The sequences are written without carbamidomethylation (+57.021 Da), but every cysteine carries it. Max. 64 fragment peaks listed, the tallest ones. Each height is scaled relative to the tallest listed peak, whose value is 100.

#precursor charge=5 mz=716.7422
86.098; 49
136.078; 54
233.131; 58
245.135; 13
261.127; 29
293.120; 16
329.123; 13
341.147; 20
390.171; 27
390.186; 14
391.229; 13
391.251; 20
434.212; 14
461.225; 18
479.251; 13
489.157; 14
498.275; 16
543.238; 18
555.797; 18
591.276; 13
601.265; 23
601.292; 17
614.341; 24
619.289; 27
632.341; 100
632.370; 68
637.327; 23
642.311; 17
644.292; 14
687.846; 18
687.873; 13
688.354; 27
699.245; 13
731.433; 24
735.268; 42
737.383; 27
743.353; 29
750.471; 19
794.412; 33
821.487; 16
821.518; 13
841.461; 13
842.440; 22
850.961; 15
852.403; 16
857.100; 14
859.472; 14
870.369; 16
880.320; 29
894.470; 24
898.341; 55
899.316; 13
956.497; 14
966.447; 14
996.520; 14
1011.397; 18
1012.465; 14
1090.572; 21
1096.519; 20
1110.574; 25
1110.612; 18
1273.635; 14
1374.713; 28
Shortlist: {"DGSCSVEYIPYEAGTYSLNVTYGGHQVPGSPFK": "90%"}
Mods: only the fixed ones
Monoisotopic mass: 3578.6300 Da
Cleavages seen: 14 of 32
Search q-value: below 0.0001
Taxon: Homo sapiens
Neutral mass: 3578.675 Da
Order taken from the database: D1-E7, P10-Y16, Q26-V27, P28-S30, P31-K33
Peaks accounted for:
y(3)	391.229
y(6)	632.341
y(8)	859.472
y(9)	996.520
y(11)	1110.574
y(11)^2+	555.797
y(12)	1273.635
y(12)^2+	637.327
y(13)	1374.713
y(13)^2+	687.846
y(14)^2+	737.383
y(15)^2+	794.412
y(16)^2+	850.961
y(17)^2+	894.470
y(24)^3+	857.100
b(7)	735.268
b(8)	898.341
b(9)	1011.397
y(6)-H2O	614.341
y(8)-H2O	841.461
y(8)-NH3	842.440
b(8)-H2O	880.320
internal-PY-CO	233.131
internal-PY	261.127
internal-PYE	390.171
immonium L/I	86.098
immonium Y	136.078

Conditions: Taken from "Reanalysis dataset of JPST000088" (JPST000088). The biological source of the sample is Homo sapiens. The protease here was trypsin. Spectra from TripleTOF 5600.